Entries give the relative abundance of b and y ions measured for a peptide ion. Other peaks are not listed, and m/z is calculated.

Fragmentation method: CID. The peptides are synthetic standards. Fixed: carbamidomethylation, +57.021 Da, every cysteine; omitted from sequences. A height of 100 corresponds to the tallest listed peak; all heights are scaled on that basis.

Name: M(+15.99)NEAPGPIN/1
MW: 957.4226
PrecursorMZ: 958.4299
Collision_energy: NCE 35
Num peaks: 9
343.198 2 y3
400.219 2 y4
462.165 5 b4
497.272 100 y5
559.218 2 b5
568.309 14 y6
616.240 1 b6
697.352 2 y7
826.376 40 b8

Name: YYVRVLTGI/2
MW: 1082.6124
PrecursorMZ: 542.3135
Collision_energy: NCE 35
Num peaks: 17
189.123 18 y2
290.171 45 y3
291.655 4 b4^2
327.134 33 b2
403.255 7 y4
426.202 7 b3
448.255 7 b7^2
476.766 20 b8^2
502.324 7 y5
582.303 9 b4
658.425 24 y6
681.372 11 b5
757.493 74 y7
794.456 100 b6
895.504 52 b7
920.556 3 y8
952.525 15 b8

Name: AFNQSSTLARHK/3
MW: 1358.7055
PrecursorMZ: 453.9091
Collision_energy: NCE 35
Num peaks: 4
219.113 8 b2
514.286 8 y9^2
571.307 100 y10^2
644.841 4 y11^2

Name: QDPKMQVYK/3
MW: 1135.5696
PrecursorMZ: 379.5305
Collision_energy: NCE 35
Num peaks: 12
147.113 1 y1
244.093 9 b2
310.176 5 y2
334.675 3 y5^2
398.723 4 y6^2
409.245 6 y3
447.249 100 y7^2
495.739 3 b8^2
504.763 5 y8^2
537.303 2 y4
600.281 2 b5
668.344 2 y5

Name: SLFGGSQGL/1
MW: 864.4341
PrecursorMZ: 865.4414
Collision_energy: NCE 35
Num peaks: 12
317.182 5 y3
348.192 7 b3
404.214 7 y4
405.213 2 b4
461.235 7 y5
462.235 2 b5
518.257 37 y6
549.267 12 b6
665.325 100 y7
677.325 57 b7
734.347 34 b8
778.409 5 y8

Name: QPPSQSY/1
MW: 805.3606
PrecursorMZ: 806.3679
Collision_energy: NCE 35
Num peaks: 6
397.172 2 y3
410.203 2 b4
484.204 1 y4
538.262 5 b5
581.257 100 y5
625.294 8 b6

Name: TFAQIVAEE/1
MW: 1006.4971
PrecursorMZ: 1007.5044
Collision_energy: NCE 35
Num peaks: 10
348.140 1 y3
448.219 3 b4
560.293 6 y5
561.303 16 b5
660.372 46 b6
688.351 5 y6
731.409 36 b7
759.388 11 y7
860.451 100 b8
906.457 1 y8

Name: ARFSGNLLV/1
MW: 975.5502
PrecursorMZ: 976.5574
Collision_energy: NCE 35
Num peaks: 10
344.254 5 y3
375.214 4 b3
462.246 6 b4
519.267 18 b5
602.351 1 y6
633.310 30 b6
746.394 40 b7
749.419 6 y7
859.478 100 b8
905.520 5 y8

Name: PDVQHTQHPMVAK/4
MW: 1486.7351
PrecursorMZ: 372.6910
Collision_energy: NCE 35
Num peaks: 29
109.579 2 y2^2
147.113 3 y1
213.087 4 b2
218.150 2 y2
273.159 100 y5^2
289.140 5 b5^2
312.155 1 b3
315.151 5 b8^3
317.218 11 y3
339.664 2 b6^2
341.689 2 y6^2
347.502 2 b9^3
350.183 3 y9^3
391.182 2 b10^3
424.205 14 b11^3
425.892 10 y11^3
440.214 4 b4
448.259 17 y4
456.242 10 y8^2
464.235 29 y12^3
472.223 34 b8^2
520.749 1 b9^2
524.771 3 y9^2
545.312 7 y5
577.273 3 b5
586.269 4 b10^2
635.803 2 b11^2
682.370 1 y6
806.379 3 b7

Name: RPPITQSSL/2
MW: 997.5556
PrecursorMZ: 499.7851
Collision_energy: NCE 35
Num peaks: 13
219.134 18 y2
254.161 7 b2
306.166 13 y3
347.206 3 b6^2
390.722 7 b7^2
434.225 100 y4
464.298 31 b4
535.272 19 y5
565.346 11 b5
693.404 33 b6
745.409 7 y7
780.436 33 b7
867.468 36 b8

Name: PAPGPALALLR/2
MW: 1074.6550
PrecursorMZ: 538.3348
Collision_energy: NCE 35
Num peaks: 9
169.097 2 b2
323.171 1 b4
377.253 3 y7^2
454.290 100 y9^2
472.324 1 y4
489.808 2 y10^2
753.498 3 y7
810.520 2 y8
907.572 16 y9

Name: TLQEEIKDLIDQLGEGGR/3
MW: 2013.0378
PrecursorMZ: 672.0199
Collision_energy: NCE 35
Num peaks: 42
215.139 4 b2
232.140 1 y2
289.162 6 y3
294.659 3 y6^2
343.198 11 b3
358.688 3 y7^2
416.201 29 y8^2
418.204 7 y4
421.735 3 b7^2
472.240 24 b4
475.226 67 y5
479.248 4 b8^2
529.285 5 y10^2
535.790 20 b9^2
586.799 13 y11^2
588.310 47 y6
592.332 32 b10^2
601.283 87 b5
649.846 34 b11^2
650.846 36 y12^2
707.388 22 y13^2
713.875 36 b12^2
714.367 36 b6
716.369 11 y7
770.417 37 b13^2
771.910 27 y14^2
798.928 14 b14^2
831.396 100 y8
836.431 41 y15^2
842.462 11 b7
863.449 18 b15^2
891.960 26 b16^2
900.460 64 y16^2
920.470 6 b17^2
944.480 17 y9
957.002 4 y17^2
957.489 12 b8
1057.564 2 y10
1070.573 39 b9
1183.657 25 b10
1298.684 2 b11
1426.742 1 b12

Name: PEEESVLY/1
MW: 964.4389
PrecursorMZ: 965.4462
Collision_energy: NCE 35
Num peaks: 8
356.145 47 b3
481.266 2 y4
485.188 100 b4
572.220 18 b5
610.308 2 y5
671.288 64 b6
739.351 6 y6
784.372 100 b7